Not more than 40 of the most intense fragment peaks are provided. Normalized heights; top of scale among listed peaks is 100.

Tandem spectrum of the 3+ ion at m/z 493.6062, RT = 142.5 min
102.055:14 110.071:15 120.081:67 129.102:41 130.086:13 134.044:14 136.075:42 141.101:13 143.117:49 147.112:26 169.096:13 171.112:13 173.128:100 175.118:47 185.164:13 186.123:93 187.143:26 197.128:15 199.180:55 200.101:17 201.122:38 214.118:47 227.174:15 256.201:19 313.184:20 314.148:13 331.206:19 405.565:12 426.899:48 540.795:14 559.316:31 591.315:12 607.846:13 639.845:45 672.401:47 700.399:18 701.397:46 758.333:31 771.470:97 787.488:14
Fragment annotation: 120.081 imm(F), 129.102 y1-H2O, 130.086 y1-NH3, 147.112 y1, 173.128 a2, 201.122 b2, 426.899 y11^3, 540.795 y9^2, 559.316 y10-CH4SO^2, 591.315 y10^2, 607.846 y11-CH4SO^2, 639.845 y11^2
Likeliest peptide: SIPTLM[+15.9949]VFK[+57.0215]GGQK (doubtful)
Precursor neutral mass: 1477.797 Da

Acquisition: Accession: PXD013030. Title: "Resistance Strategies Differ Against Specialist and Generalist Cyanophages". Sample conditions: organism: Synechococcus; treatment: cyanophage infection. Digestion: trypsin. MS2 spectra: HCD, acquired on Q Exactive.